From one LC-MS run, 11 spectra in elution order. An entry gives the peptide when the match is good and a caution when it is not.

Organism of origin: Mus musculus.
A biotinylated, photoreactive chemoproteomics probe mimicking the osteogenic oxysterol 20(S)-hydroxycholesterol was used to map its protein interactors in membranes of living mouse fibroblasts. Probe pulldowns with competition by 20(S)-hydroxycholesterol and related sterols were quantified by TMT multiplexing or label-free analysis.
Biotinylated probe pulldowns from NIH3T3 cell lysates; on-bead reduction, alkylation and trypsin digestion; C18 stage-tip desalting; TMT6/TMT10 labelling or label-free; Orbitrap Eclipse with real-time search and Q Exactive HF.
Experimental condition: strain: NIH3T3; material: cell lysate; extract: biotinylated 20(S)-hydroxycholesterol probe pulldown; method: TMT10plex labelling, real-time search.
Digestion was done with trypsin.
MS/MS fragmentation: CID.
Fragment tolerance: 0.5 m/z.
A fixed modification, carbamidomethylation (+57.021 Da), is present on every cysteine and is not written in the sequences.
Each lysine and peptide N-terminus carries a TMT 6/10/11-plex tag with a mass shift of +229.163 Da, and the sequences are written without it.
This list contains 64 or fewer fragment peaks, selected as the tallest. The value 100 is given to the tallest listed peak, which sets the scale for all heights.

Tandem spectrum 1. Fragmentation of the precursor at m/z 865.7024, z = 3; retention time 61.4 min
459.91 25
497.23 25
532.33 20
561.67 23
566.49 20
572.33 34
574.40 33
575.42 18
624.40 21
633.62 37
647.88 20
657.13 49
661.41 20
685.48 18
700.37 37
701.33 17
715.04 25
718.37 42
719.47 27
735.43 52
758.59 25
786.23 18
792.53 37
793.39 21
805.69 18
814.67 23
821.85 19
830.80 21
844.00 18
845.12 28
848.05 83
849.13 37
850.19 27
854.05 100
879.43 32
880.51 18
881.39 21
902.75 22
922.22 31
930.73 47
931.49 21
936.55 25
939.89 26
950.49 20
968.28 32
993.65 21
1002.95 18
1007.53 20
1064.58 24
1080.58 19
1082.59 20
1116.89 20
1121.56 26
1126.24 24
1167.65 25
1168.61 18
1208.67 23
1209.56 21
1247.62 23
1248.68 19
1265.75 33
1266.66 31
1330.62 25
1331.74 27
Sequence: no peptide assigned
Measured neutral mass: 2594.085 Da

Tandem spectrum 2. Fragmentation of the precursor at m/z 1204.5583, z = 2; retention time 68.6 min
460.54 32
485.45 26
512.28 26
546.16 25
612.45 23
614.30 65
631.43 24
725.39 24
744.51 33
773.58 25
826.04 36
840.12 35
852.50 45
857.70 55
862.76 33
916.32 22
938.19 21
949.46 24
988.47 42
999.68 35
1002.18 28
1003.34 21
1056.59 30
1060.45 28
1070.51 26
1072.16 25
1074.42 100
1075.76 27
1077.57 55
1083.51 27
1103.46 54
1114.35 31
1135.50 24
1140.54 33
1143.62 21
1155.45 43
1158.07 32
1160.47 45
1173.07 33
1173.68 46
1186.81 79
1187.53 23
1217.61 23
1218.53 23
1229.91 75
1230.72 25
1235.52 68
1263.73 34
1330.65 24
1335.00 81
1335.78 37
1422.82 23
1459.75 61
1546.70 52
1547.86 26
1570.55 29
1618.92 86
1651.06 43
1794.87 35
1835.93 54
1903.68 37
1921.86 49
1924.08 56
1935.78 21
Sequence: EQSSEASETGVSENEENPVR isolated at M+1 (0.85)
Source protein: Sister chromatid cohesion protein PDS5 homolog A (Pds5a, Q6A026)
Protein positions: 1183-1202
Measured neutral mass: 2407.102 Da (M+1 peak)
Order taken from the database: E1-A6, V11-E13, N14-E15, N17-R20
Peak annotations: 1229.91 is y11, 1235.52 is b10, 614.30 is y5, 1459.75 is y13, 857.70 is y7, 1077.57 is b8, 1546.70 is y14, 1160.47 is b9-H2O, 1056.59 is y9-NH3, 1060.45 is b8-NH3, 1547.86 is y14 iso1, 485.45 is y4, 546.16 is a3, 773.58 is b5-NH3, 1230.72 is y11 iso1, 1330.65 is y12, 725.39 is y6-H2O, 1218.53 is b10-NH3, 1217.61 is b10-H2O

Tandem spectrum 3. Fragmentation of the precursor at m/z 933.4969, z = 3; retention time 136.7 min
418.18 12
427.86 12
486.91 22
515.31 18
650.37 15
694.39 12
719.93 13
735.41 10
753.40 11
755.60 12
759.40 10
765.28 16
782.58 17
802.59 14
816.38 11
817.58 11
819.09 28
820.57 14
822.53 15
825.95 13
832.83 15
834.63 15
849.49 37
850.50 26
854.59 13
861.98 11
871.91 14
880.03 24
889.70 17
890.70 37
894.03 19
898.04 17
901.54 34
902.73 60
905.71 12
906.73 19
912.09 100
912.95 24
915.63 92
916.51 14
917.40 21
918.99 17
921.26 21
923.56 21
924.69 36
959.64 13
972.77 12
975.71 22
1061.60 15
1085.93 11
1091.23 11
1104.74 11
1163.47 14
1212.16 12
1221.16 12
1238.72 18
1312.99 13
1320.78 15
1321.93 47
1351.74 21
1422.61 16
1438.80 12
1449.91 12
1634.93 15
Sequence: QNYVDLVSSLSSSSEAPSQGKR isolated at M+1 (0.55)
Measured neutral mass: 2797.469 Da (M+1 peak)
Peak annotations: 849.49 is b5, 901.54 is y6, 486.91 is y7++, 515.31 is y2-NH3, 1320.78 is a10, 1061.60 is b7, 1163.47 is y20++, 1449.91 is y12, 972.77 is y7

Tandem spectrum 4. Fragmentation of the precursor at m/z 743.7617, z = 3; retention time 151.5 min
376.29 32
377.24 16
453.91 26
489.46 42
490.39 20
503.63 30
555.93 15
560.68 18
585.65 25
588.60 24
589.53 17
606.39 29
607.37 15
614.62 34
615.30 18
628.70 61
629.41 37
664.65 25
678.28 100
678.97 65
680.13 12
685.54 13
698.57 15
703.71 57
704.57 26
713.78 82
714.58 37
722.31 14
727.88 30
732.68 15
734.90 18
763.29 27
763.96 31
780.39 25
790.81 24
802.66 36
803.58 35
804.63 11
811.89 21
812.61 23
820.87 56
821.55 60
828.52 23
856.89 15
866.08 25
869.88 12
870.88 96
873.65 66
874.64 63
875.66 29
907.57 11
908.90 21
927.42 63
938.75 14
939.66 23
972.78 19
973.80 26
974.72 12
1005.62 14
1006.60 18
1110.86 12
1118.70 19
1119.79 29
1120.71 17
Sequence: N(deam)FDYHVLHVAVDVIK isolated at M+1 (0.60); else NFDYHVLHVAVDVIK isolated at M+2 (0.25)
Source protein: Prostaglandin G/H synthase 1 (Ptgs1, P22437)
Protein positions: 441-455
Measured neutral mass: 2228.263 Da (M+1 peak)
Peak annotations for the leading candidate: 678.28 is b9++, 870.88 is b13++, 713.78 is b10++, 873.65 is y6, 927.42 is b14++, 628.70 is b8++ or y14+++, 703.71 is y4, 820.87 is b12++, 489.46 is y2, 802.66 is y5, 376.29 is y1, 1119.79 is b7, 704.57 is y4 iso1, 588.60 is y3, 811.89 is y12++ or b12-H2O++, 972.78 is y7, 1006.60 is b6, 560.68 is b7++, 1120.71 is b7 iso1, 685.54 is y4-H2O, 907.57 is b5

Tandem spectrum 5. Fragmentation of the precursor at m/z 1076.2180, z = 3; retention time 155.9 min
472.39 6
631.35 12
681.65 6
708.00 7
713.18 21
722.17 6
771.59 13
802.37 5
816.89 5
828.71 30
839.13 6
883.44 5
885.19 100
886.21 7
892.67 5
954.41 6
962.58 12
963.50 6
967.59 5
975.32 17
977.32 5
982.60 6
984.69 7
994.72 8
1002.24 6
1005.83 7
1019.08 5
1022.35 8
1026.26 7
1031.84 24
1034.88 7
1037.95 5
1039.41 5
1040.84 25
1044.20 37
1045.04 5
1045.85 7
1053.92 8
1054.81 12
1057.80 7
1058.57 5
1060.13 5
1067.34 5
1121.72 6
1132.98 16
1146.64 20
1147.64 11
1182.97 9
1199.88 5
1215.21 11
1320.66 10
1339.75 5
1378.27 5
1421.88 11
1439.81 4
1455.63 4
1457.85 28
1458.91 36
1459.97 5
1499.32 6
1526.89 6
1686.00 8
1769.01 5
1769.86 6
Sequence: ADHQPLTEASYVN(deam)LPTIALCNTDSPLR (0.75); else ADHQ(deam)PLTEASYVNLPTIALCNTDSPLR (0.10); else ADHQPLTEASYVNLPTIALCNTDSPLR isolated at M+1 (0.05)
Source protein: Small ribosomal subunit protein uS2 (Rpsa, P14206)
Protein positions: 129-155
Measured neutral mass: 3225.632 Da
Peak annotations for the leading candidate: 885.19 is b14++, 1457.85 is y13, 1040.84 is b17++, 713.18 is b11-H2O++, 1146.64 is y10, 1132.98 is b19++, 771.59 is b12++, 962.58 is y8, 1147.64 is y10 iso1, 1421.88 is b24++, 1320.66 is b22++, 1053.92 is y19++, 1686.00 is y15, 984.69 is b16++, 472.39 is y4, 963.50 is y8 iso1, 1526.89 is b26++, 1121.72 is b8, 722.17 is b11++, 1378.27 is b23++, 802.37 is y7, 1439.81 is y13-H2O

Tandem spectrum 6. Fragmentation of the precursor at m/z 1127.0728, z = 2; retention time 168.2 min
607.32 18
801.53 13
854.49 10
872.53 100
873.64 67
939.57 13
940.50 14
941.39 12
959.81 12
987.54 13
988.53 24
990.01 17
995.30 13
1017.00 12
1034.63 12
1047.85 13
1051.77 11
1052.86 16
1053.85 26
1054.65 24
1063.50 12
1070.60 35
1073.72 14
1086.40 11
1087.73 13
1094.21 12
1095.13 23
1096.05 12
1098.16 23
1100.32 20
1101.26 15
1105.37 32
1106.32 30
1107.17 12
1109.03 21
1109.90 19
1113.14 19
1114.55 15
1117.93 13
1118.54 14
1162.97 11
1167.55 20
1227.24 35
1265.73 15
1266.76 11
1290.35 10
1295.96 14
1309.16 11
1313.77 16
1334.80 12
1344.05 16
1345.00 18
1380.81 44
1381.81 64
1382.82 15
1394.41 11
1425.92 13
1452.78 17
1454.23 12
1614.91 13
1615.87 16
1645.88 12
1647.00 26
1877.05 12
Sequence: FTEGFQ(deam)NIVDAYGVGSYR (0.50); else FTEGFQN(deam)IVDAYGVGSYR (0.10); else FTEGFQNIVDAYGVGSYR isolated at M+1 (0.10)
Measured neutral mass: 2252.131 Da
Peak annotations for the leading candidate: 872.53 is y8, 873.64 is y8 iso1, 1381.81 is b10, 1647.00 is y15, 1054.65 is b7, 1167.55 is b8, 607.32 is b3, 1452.78 is b11, 1313.77 is y12, 1615.87 is b12, 1382.82 is b10 iso1, 940.50 is b6, 987.54 is y9, 801.53 is y7, 1877.05 is y17, 854.49 is y8-H2O

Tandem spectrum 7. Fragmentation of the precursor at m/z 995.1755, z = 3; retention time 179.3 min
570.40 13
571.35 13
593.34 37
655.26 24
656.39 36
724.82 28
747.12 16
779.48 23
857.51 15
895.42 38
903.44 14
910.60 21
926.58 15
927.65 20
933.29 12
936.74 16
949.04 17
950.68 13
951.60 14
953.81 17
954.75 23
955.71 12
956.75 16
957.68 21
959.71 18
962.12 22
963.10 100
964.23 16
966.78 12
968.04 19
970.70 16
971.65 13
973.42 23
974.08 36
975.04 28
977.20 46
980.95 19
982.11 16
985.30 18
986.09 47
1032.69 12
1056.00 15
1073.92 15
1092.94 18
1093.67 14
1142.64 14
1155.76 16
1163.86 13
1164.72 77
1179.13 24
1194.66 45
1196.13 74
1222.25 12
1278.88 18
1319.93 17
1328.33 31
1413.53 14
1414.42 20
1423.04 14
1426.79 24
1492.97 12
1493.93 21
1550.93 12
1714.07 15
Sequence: not identified
Measured neutral mass: 2982.505 Da

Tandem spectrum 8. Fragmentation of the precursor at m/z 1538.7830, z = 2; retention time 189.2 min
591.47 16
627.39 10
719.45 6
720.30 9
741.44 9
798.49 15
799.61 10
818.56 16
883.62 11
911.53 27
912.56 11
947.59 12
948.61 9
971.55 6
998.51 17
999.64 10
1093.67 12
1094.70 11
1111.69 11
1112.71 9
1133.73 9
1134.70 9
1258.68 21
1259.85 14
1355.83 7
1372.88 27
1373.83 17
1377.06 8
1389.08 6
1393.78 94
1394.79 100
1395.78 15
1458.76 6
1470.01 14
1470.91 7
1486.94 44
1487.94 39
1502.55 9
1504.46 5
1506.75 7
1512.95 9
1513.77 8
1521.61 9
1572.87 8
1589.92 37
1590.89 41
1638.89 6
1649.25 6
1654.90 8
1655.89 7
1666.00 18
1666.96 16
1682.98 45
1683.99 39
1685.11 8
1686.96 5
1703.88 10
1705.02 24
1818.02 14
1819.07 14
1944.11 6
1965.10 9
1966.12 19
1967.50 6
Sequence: AYYNGISLFNNPVPYWEVQPATFR isolated at M+1 (0.95)
Source protein: Biglycan (Bgn, P28653)
Protein positions: 331-354
Measured neutral mass: 3075.551 Da (M+1 peak)
Order taken from the database: A1-Y3, P12-V13, P14-Y15, P20-R24
Peak annotations: 1394.79 is y11 iso1, 1393.78 is y11, 1682.98 is b13, 1486.94 is b11, 1590.89 is y13 iso1, 1487.94 is b11 iso1, 1683.99 is b13 iso1, 1589.92 is y13, 911.53 is b6, 1372.88 is b10, 1258.68 is b9, 1666.00 is b13-NH3, 1373.83 is b10 iso1, 998.51 is b7, 591.47 is y5, 818.56 is y7, 1666.96 is b13-NH3 iso1, 798.49 is b5, 1259.85 is b9 iso1, 1818.02 is y15, 1819.07 is y15 iso1, 1093.67 is b8-H2O, 947.59 is y8, 1111.69 is b8, 883.62 is a6, 912.56 is b6 iso1, 1703.88 is y14, 627.39 is b3, 999.64 is b7 iso1, 1112.71 is b8 iso1, 1965.10 is y16, 948.61 is y8 iso1, 1133.73 is y9, 741.44 is b4, 1572.87 is y13-NH3, 1355.83 is b10-NH3, 719.45 is y6, 1458.76 is a11, 1686.96 is y14-NH3

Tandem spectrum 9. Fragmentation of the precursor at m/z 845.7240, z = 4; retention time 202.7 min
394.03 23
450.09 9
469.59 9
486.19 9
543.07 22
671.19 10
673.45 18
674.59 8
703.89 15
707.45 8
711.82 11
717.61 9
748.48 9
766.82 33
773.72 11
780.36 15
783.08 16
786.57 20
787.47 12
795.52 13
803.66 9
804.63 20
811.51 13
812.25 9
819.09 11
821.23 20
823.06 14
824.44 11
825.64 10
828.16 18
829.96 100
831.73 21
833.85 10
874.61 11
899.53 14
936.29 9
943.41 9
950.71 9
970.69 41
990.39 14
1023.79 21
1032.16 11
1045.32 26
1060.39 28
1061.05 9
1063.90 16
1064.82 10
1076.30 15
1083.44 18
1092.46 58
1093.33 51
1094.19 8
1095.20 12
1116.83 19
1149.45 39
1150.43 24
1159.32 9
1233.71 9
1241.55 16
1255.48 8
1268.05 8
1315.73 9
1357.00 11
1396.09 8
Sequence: SLQDIIAILGM(ox)DELSEEDKLTVSRAR isolated at M+3 (0.60)
Measured neutral mass: 3378.867 Da (M+3 peak)
Peak annotations: 970.69 is b7, 766.82 is y11++, 786.57 is b5, 673.45 is b4, 823.06 is b13++, 899.53 is b6, 787.47 is b5 iso1, 674.59 is b4 iso1

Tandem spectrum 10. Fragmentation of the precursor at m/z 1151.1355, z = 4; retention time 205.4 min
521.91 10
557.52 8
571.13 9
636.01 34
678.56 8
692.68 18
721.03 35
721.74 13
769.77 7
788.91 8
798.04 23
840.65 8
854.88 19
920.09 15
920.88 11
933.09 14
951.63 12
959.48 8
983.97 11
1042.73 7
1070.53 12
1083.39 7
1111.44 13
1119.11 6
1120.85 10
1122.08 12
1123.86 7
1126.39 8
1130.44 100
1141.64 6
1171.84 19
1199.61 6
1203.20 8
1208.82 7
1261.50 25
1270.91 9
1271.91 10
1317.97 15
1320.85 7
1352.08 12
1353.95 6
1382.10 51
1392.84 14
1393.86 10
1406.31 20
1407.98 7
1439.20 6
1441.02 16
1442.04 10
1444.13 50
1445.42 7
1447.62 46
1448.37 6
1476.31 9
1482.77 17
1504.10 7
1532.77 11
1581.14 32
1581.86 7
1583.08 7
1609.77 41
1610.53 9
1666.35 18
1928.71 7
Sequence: TGKPLSVELGPGIMGAIFDGIQ(deam)RPLSDISSQTQSIYIPR (0.40); else TGKPLSVELGPGIMGAIFDGIQRPLSDISSQ(deam)TQSIYIPR (0.25); else TGKPLSVELGPGIMGAIFDGIQRPLSDISSQTQSIYIPR isolated at M+1 (0.15); else TGKPLSVELGPGIMGAIFDGIQRPLSDISSQTQ(deam)SIYIPR (0.10)
Source protein: V-type proton ATPase catalytic subunit A (Atp6v1a, P50516)
Protein positions: 82-120
Measured neutral mass: 4600.513 Da
Peak annotations for the leading candidate: 1130.44 is y20++, 1382.10 is y25++, 1444.13 is b37+++, 1447.62 is y26++ or b24++, 1609.77 is y30++, 721.03 is b10++, 636.01 is b8++, 1581.14 is y29++, 1261.50 is y22++ or y11-H2O, 798.04 is b12++ or y14++, 1171.84 is b19++, 854.88 is b13++ or y15++, 692.68 is b9++, 1666.35 is y31++, 1441.02 is b10, 1317.97 is y23++, 920.09 is b14++, 1392.84 is y12, 1111.44 is y31+++, 1122.08 is y20-NH3++ or y20-H2O++, 1352.08 is b35+++, 983.97 is b16++, 1532.77 is y28++, 1393.86 is y12 iso1, 521.91 is b6++, 1442.04 is b10 iso1, 1270.91 is b8, 1042.73 is b6, 769.77 is b11++, 1123.86 is b7-H2O, 1353.95 is y24++, 1141.64 is b7

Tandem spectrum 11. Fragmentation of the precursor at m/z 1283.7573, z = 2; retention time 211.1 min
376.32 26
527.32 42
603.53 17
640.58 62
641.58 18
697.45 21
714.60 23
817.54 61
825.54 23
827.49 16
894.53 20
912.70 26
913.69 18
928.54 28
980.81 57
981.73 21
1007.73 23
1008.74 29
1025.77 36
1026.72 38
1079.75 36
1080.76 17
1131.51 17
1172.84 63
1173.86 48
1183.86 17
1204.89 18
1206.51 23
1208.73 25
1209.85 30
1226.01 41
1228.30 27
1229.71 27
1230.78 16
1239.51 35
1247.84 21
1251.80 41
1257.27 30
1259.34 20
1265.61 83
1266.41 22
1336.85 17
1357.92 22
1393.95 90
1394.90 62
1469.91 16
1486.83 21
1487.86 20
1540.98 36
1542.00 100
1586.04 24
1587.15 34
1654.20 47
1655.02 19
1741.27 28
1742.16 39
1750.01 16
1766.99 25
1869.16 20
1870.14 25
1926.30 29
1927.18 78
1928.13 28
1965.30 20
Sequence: LALIGQSLFGQEVYSQLLK isolated at M+1 (0.99)
Source protein: Mitochondrial 10-formyltetrahydrofolate dehydrogenase (Aldh1l2, Q8K009)
Protein positions: 25-43
Measured neutral mass: 2565.500 Da (M+1 peak)
Order taken from the database: L1-L3, S15-L18
Peak annotations: 1393.95 is y10, 1172.84 is b9, 1394.90 is y10 iso1, 640.58 is b4, 817.54 is y5, 980.81 is y6, 1173.86 is b9 iso1, 1654.20 is y12, 527.32 is b3, 1079.75 is y7, 1540.98 is y11, 1025.77 is b8, 1926.30 is y15, 1008.74 is b8-NH3, 1741.27 is y13, 1229.71 is b10, 912.70 is b7, 376.32 is y1, 1870.14 is y14 iso1, 1208.73 is y8, 1586.04 is b13, 825.54 is b6, 1007.73 is b8-H2O, 1357.92 is b11, 697.45 is b5, 1486.83 is b12, 981.73 is y6 iso1, 894.53 is b7-H2O, 1869.16 is y14, 1487.86 is b12 iso1, 1655.02 is y12 iso1, 641.58 is b4 iso1, 913.69 is b7 iso1, 1080.76 is y7 iso1, 1336.85 is y9, 1230.78 is b10 iso1, 1469.91 is b12-NH3, 827.49 is y12++